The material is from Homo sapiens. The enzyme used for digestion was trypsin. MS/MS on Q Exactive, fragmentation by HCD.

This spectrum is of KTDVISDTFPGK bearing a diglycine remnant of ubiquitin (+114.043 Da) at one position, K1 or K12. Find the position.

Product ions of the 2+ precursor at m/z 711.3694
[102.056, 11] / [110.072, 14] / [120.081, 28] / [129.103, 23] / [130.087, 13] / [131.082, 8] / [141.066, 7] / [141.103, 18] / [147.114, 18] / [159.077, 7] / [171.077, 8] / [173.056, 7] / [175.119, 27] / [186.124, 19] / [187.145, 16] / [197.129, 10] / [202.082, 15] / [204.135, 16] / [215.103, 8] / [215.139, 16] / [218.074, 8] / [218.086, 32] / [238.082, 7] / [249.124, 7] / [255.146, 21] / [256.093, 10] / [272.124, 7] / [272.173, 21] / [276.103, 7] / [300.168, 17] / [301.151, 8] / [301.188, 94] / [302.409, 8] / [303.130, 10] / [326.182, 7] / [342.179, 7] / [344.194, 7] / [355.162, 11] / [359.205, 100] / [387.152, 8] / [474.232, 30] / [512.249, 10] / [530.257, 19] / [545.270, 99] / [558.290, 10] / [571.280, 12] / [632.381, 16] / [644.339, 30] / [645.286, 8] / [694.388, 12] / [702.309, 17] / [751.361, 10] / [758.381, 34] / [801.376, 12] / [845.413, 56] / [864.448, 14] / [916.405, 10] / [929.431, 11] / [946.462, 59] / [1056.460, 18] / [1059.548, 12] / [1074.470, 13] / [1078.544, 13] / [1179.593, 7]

Position of the modification: K1. Written out: K[GG]TDVISDTFPGK. Supporting ion data: y1 at 147.114, y2 at 204.135 and y3 at 301.188. Fit: K1, not K12.

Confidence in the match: very strong
Fragment annotation:
  120.081 imm. F
  129.103 y1-H2O
  130.087 y1-NH3
  147.114 y1
  186.124 y2-H2O
  204.135 y2
  301.188 y3
  326.182 b2-H2O
  344.194 b2
  558.290 b4
  751.361 y7
  864.448 y8
  1078.544 y10
  1179.593 y11